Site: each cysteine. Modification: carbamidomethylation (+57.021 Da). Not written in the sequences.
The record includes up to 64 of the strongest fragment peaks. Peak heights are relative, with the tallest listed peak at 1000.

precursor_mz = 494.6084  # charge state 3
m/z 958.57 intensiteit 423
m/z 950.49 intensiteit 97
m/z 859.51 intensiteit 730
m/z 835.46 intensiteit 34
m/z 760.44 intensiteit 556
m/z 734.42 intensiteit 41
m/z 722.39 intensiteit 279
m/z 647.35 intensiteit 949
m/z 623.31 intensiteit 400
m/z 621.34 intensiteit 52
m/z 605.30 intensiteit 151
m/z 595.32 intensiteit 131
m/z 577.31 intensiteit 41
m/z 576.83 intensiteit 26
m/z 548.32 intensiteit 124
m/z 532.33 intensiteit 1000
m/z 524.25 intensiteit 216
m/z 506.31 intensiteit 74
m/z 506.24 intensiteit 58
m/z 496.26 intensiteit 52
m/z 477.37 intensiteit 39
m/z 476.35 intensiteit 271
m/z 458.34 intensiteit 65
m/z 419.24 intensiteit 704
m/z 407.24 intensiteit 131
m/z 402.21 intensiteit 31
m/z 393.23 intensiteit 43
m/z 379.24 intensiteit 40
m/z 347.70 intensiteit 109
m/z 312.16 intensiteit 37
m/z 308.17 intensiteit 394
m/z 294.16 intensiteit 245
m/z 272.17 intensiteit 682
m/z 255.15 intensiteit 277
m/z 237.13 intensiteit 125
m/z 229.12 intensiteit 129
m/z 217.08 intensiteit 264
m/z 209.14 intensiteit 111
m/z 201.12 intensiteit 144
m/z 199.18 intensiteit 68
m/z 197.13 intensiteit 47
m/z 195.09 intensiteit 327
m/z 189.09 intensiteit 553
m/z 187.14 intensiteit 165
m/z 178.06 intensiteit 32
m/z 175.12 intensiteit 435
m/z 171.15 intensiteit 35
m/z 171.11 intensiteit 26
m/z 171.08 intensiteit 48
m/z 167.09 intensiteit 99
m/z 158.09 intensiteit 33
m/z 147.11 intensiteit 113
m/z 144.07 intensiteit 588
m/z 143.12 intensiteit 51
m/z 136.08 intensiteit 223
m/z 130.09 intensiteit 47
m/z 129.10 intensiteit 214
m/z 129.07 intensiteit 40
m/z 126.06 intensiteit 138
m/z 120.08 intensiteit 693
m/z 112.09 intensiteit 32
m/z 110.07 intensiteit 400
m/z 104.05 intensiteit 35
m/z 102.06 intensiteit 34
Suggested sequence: DTLGHVVLDLFPR [0.99]
PTMs: none | Chemical formula: C68H108N18O19 | Monoisotopic mass: 1480.8038 Da | Precursor error: -0.3 ppm | Bonds covered: 11 of 12 | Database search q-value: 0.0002 | From protein: Thimet oligopeptidase A, putative (Tb07.8P12.250, Q57U35) | Protein's organism: Trypanosoma brucei | Order taken from the database: D1-T2
Annotated peaks:
y4 532.33
y5 647.35
y7 859.51
y3 419.24
immonium F 120.08
y2 272.17
y6 760.44
a2 189.09
y1 175.12
y8 958.57
immonium H 110.07
b6 623.31
int. LGH 308.17
int. GH 195.09
b7 722.39
y2-NH3 255.15
b2 217.08
int. GHV 294.16
b5 524.25
b6-H2O 605.30
int. LD-CO 201.12
int. LGHV 407.24
a6 595.32
int. LD 229.12
int. HV 237.13
y9++ 548.32
int. HV-CO 209.14
int. GH-CO 167.09
b9 950.49
b5-H2O 506.24
a5 496.26
int. LG-CO 143.12
int. GHVV 393.23
b8 835.46
y1-NH3 158.09
immonium R-NH3 112.09
y3-NH3 402.21
y10++ 576.83
int. LG 171.11

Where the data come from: Source species: Trypanosoma brucei. Sample details: material: cells; time: bloodstream form. Digestion protease: trypsin. Instrument used: Q Exactive. Multiply charged fragments may be listed at their singly charged m/z, since the data were charge-deconvoluted.